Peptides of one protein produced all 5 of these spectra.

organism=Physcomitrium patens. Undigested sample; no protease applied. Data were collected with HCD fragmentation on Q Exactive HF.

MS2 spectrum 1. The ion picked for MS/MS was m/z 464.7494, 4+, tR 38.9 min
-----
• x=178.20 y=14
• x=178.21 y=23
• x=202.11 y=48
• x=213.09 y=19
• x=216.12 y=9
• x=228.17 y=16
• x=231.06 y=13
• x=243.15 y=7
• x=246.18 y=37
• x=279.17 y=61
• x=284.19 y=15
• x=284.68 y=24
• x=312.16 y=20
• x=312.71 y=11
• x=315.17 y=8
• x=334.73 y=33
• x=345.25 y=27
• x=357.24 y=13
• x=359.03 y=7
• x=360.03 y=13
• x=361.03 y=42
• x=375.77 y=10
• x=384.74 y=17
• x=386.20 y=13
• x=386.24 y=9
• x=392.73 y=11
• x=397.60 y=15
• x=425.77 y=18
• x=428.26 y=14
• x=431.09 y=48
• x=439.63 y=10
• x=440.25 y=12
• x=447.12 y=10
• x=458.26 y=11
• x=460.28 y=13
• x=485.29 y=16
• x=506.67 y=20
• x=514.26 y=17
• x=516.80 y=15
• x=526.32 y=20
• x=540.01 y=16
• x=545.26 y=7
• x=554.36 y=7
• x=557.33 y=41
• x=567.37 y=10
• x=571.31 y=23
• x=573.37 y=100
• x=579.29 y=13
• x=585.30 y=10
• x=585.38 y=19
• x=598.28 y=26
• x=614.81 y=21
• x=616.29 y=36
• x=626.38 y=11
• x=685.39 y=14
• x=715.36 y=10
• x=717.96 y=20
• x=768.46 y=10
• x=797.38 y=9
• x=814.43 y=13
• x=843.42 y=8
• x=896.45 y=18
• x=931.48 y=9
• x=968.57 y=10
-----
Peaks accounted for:
- 246.18: y2 +KV
- 345.25: y3 +V
- 460.28: y4 +D
- 557.33: y5 +P
- 279.17: y5(2+)
- 814.43: y8 +DAA
- 571.31: y12(2+)
- 231.06: b2 +DD
- 545.26: b5 +VKS
- 616.29: b6 +A
- 715.36: b7 +V
- 843.42: b9 +GA
- 579.29: b12(2+) +AKD
- 614.81: b13(2+) +A
- 228.17: y2-H2O
- 598.28: b6-H2O
- 896.45: b10-H2O
- 312.16: internal-PDV
- 315.17: internal-AKD
- 386.20: internal-AAKD
- 386.24: internal-VKSA
- 440.25: internal-PDVK
Match: DDVKSAVGAAKDAAPDVKV, confident

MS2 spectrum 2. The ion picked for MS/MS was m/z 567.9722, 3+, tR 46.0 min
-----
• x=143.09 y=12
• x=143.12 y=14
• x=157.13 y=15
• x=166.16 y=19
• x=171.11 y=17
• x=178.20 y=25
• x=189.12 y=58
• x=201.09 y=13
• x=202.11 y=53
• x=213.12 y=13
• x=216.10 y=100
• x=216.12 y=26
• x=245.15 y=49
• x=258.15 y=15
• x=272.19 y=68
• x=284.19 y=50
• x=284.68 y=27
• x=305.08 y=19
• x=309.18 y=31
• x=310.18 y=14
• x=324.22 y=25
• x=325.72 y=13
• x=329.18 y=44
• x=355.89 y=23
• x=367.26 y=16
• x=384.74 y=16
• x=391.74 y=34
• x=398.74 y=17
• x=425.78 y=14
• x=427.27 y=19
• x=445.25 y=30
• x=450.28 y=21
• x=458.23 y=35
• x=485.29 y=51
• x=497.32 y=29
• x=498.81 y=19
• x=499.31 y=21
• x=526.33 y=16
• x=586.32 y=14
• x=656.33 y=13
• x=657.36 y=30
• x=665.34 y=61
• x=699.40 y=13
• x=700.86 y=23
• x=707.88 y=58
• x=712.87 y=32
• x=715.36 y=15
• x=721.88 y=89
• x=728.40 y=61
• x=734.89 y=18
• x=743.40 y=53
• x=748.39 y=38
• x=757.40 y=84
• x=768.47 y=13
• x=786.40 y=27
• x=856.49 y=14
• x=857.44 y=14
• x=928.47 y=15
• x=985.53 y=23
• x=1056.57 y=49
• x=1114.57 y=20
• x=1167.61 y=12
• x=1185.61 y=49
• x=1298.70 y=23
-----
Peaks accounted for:
- 189.12: y2 +VA
- 216.10: b2 +TN
- 329.18: b3 +I
- 458.23: b4 +E
- 586.32: b5 +K
- 657.36: b6 +A
- 728.40: b7 +A
- 856.49: b8 +K
- 985.53: b9 +E
- 1056.57: b10 +A
- 1185.61: b11 +E
- 665.34: b13(2+) +SG
- 721.88: b14(2+) +L
- 757.40: b15(2+) +A
- 171.11: y2-H2O
- 1167.61: b11-H2O
- 656.33: b13-H2O(2+)
- 712.87: b14-H2O(2+)
- 748.39: b15-H2O(2+)
- 201.09: internal-EA
- 258.15: internal-EK
Match: TNIEKAAKEAESGLAVA, confident

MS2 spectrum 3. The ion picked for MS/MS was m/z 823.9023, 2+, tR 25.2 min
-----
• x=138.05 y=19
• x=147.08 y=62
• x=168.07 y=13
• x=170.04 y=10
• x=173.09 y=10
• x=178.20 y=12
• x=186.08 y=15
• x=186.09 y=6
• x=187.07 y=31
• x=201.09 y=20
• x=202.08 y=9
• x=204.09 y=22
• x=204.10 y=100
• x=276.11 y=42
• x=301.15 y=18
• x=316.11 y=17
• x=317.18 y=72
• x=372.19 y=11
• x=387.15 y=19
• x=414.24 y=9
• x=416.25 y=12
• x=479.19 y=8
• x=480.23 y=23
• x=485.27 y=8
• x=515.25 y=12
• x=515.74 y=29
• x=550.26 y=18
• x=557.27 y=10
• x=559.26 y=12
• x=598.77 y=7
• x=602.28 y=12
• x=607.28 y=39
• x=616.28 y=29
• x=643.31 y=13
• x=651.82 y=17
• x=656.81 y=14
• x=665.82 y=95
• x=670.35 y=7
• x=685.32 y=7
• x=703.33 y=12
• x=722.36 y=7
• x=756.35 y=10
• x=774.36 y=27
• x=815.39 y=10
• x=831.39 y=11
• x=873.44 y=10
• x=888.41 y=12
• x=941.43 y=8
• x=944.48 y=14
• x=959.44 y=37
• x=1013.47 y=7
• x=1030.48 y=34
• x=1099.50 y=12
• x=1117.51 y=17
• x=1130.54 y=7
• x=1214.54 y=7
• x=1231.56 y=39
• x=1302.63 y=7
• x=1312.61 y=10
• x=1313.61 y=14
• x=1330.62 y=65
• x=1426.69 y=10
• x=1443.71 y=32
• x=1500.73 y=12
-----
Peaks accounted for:
- 147.08: y1 +Q
- 204.10: y2 +G
- 317.18: y3 +L
- 416.25: y4 +V
- 873.44: y10
- 944.48: y11 +A
- 201.09: b2 +AE
- 316.11: b3 +D
- 387.15: b4 +A
- 515.25: b5 +K
- 602.28: b6 +S
- 703.33: b7 +T
- 774.36: b8 +A
- 831.39: b9 +G
- 888.41: b10 +G
- 959.44: b11 +A
- 480.23: b11(2+)
- 1030.48: b12 +A
- 515.74: b12(2+)
- 1117.51: b13 +S
- 559.26: b13(2+)
- 1231.56: b14 +N
- 616.28: b14(2+)
- 1330.62: b15 +V
- 665.82: b15(2+)
- 1443.71: b16 +L
- 722.36: b16(2+)
- 1500.73: b17 +G
- 186.09: y2-H2O
- 187.07: y2-NH3
- 670.35: y7-H2O
- 685.32: b7-H2O
- 756.35: b8-H2O
- 941.43: b11-H2O
- 1099.50: b13-H2O
- 550.26: b13-H2O(2+)
- 1214.54: b14-NH3
- 607.28: b14-H2O(2+)
- 1312.61: b15-H2O
- 1313.61: b15-NH3
- 656.81: b15-H2O(2+)
- 1426.69: b16-NH3
- 173.09: a2
- 1302.63: a15
- 815.39: p-NH3(2+)
- 202.08: internal-SN
- 301.15: internal-SNV
- 372.19: internal-ASNV
- 414.24: internal-SNVL
Match: AEDAKSTAGGAASNVLGQ, confident

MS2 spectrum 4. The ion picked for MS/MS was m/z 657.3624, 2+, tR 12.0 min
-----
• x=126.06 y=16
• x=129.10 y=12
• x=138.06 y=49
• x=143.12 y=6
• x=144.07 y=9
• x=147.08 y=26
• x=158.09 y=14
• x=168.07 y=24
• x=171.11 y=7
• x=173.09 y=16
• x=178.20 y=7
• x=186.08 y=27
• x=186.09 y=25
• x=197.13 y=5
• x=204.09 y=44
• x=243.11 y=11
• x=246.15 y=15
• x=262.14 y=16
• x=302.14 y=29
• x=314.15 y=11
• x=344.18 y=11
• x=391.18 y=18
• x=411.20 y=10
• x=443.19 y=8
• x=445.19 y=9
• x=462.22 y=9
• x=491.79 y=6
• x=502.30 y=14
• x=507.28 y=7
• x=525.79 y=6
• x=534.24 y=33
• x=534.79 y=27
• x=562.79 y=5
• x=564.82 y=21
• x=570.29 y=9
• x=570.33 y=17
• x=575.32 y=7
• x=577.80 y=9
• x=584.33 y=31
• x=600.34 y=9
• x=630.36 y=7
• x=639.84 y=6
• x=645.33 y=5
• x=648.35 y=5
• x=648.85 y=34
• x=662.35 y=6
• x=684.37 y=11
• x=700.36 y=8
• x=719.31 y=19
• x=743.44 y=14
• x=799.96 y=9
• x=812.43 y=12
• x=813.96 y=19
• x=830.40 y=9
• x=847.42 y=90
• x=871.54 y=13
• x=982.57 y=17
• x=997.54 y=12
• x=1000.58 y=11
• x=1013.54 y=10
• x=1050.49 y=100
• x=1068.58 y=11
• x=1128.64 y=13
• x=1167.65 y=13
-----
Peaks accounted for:
- 147.08: y1 +Q
- 246.15: y2 +V
- 502.30: y5 +GKA
- 630.36: y6 +Q
- 743.44: y7 +L
- 871.54: y8 +K
- 1000.58: y9 +E
- 1128.64: y11 +GA
- 564.82: y11(2+)
- 600.34: y12(2+) +A
- 186.09: b2 +NA
- 243.11: b3 +G
- 314.15: b4 +A
- 443.19: b5 +E
- 684.37: b7 +KL
- 812.43: b8 +Q
- 997.54: b10 +GK
- 1068.58: b11 +A
- 534.79: b11(2+)
- 1167.65: b12 +V
- 584.33: b12(2+)
- 982.57: y9-H2O
- 491.79: y9-H2O(2+)
- 525.79: b11-H2O(2+)
- 575.32: b12-H2O(2+)
- 158.09: a2
- 648.35: p-H2O(2+)
- 648.85: p-NH3(2+)
Match: NAGAEKLQGKAVQ, confident

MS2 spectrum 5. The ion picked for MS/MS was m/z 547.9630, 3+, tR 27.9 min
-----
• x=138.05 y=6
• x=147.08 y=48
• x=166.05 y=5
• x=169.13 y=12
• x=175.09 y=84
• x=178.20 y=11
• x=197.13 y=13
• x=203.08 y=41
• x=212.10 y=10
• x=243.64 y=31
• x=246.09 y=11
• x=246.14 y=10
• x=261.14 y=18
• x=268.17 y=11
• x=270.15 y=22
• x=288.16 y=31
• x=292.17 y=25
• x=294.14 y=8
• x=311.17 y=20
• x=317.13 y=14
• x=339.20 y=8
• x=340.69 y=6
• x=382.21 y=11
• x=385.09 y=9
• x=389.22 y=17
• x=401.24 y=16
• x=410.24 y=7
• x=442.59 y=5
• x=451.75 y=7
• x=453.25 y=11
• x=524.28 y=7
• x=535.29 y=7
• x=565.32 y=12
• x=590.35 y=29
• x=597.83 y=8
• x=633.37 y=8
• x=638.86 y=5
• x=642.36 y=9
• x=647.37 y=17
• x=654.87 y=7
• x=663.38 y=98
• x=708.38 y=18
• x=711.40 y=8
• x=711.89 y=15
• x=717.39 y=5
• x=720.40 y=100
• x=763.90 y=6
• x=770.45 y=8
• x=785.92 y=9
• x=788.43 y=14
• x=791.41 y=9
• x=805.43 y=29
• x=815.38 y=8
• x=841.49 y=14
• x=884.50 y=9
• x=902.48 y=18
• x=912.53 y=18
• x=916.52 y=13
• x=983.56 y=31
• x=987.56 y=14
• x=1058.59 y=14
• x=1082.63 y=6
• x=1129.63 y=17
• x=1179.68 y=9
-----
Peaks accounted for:
- 147.08: y1 +Q
- 246.14: y2 +V
- 788.43: y8
- 916.52: y9 +K
- 987.56: y10 +A
- 1058.59: y11 +A
- 1129.63: y12 +A
- 565.32: y12(2+)
- 663.38: y14(2+) +PV
- 442.59: y14(3+)
- 720.40: y15(2+) +N
- 785.92: y16(2+) +M
- 524.28: y16(3+)
- 203.08: b2 +AM
- 317.13: b3 +N
- 654.87: y14-NH3(2+)
- 711.40: y15-H2O(2+)
- 711.89: y15-NH3(2+)
- 175.09: a2
- 169.13: internal-PV-CO
- 197.13: internal-PV
- 212.10: internal-NP
- 246.09: internal-MN
- 268.17: internal-PVA
- 311.17: internal-NPV
- 339.20: internal-PVAA
- 382.21: internal-NPVA
- 410.24: internal-PVAAA
Match: AMNPVAAAKSKAGQAVQ, confident

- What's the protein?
  Uncharacterized protein (LOC112291085, A9RXR2).

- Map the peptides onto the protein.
  AMNPVAAAKSKAGQAVQ (87-103), TNIEKAAKEAESGLAVA (184-200), NAGAEKLQGKAVQ (230-242), DDVKSAVGAAKDAAPDVKV (245-263), AEDAKSTAGGAASNVLGQ (289-306).

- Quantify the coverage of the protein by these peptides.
  27% of the protein: 84 of 306 residues.